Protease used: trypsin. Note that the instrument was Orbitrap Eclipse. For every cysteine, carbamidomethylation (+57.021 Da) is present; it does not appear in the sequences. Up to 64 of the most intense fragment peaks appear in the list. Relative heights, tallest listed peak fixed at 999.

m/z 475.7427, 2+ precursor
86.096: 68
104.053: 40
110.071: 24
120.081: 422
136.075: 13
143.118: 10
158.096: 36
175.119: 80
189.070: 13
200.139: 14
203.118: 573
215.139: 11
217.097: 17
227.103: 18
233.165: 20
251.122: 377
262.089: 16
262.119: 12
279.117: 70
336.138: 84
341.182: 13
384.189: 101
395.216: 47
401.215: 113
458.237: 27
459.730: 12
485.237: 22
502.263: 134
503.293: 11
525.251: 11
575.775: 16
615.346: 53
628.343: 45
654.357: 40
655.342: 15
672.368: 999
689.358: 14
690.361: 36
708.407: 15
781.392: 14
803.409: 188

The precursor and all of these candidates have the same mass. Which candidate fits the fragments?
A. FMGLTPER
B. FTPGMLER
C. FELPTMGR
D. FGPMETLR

A, namely FMGLTPER. Ion types: b and y; matched: 8 for A, 2 for B, 2 for C and 2 for D.

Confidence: 0.99
Ion assignments: y_1 at 175.119; y_3 at 401.215; y_4 at 502.263; y_5 at 615.346; y_6 at 672.368; y_7 at 803.409; b_2 at 279.117; b_3 at 336.138; y_3-NH3 at 384.189; y_4-NH3 at 485.237; y_6-H2O at 654.357; y_6-NH3 at 655.342; a_2 at 251.122; int MG at 189.070; int LT at 215.139; int PE at 227.103; Imm-L/I at 86.096; Imm-M at 104.053; Imm-F at 120.081